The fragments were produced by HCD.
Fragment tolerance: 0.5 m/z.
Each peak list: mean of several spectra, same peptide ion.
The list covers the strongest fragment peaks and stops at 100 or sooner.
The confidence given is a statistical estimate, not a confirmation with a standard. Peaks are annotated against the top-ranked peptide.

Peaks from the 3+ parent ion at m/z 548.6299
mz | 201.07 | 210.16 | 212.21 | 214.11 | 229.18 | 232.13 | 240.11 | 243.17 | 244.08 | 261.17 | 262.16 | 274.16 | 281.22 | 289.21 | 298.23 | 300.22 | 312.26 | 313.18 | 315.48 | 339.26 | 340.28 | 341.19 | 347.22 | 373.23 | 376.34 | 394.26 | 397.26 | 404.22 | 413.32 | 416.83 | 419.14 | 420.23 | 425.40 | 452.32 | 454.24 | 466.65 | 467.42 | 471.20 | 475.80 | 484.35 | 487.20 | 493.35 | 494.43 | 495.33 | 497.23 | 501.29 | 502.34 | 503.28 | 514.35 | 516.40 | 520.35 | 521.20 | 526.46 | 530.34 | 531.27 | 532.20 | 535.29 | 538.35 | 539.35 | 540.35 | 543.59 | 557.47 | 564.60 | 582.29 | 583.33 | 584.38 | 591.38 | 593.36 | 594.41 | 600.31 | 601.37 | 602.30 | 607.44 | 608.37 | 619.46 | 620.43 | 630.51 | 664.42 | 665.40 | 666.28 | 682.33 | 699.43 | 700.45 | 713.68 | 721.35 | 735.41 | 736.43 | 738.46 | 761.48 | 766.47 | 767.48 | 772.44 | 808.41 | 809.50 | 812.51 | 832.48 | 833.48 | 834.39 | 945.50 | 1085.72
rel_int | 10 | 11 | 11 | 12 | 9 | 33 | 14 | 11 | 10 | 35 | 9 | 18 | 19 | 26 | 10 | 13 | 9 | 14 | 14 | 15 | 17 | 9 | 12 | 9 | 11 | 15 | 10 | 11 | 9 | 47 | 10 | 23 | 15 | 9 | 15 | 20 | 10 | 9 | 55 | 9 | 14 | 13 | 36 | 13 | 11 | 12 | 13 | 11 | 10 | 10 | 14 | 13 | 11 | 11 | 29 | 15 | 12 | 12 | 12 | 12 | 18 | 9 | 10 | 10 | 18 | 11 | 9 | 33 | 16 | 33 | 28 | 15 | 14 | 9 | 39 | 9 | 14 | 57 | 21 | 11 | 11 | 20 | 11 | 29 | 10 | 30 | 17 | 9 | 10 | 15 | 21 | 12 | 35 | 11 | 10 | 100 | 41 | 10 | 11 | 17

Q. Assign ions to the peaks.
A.
y2: 232.13
y3: 347.22
y4: 494.43
y5: 593.36
y6: 664.42
y7: 735.41
y8: 832.48
y8^2: 416.83
y9: 945.50
b3: 274.16
b5: 501.29
b6: 600.31
b7: 699.43
b8: 812.51
b11^2: 526.46
b6-H2O: 582.29
b6-NH3: 583.33
y4 13C: 495.33
y5 13C: 594.41
y6 13C: 665.40
b7 13C: 700.45
y7 13C: 736.43
y8 13C: 833.48

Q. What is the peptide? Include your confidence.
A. SGEINVVIPAAVFDGR (confidence 99%)